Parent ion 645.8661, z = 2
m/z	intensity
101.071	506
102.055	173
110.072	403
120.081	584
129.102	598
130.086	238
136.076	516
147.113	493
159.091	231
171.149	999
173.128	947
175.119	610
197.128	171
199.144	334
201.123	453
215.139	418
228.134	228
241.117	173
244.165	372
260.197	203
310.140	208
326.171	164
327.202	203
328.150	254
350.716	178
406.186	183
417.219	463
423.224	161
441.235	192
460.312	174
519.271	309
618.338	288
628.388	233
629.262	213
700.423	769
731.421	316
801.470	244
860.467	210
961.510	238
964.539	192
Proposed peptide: VVQYTPE(+14.02)SILK
Conf.: strong, 90%
Chemical formula: C60H99N13O18
Calculated monoisotopic mass: 1289.7231 Da
Error: -4.2 ppm
Protein match: Eukaryotic translation initiation factor 3 subunit C (nip-1, Q7SBD4)
Location: 251-261
Species: Neurospora crassa
Precursor neutral mass: 1289.718 Da
Interpreted peaks:
147.113	y1
260.197	y2
460.312	y4
700.423	y6
350.716	y6²⁺
801.470	y7
964.539	y8
199.144	b2
327.202	b3
129.102	y1-H2O
130.086	y1-NH3
171.149	a2
310.140	int(PE(+14.02)S-H2O)
328.150	int(PE(+14.02)S)
441.235	int(PE(+14.02)SI)
101.071	imm(Q)
136.076	imm(Y)

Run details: organism=Neurospora crassa. Experimental condition: strain: FGSC 2489; genotype: wild type; medium: Vogel's salts, pre-grown on 2% sucrose; treatment: glucomannodextrins; dose: 2 mM; time: 2 minute. Digestion enzyme: trypsin. Data were collected on Q Exactive.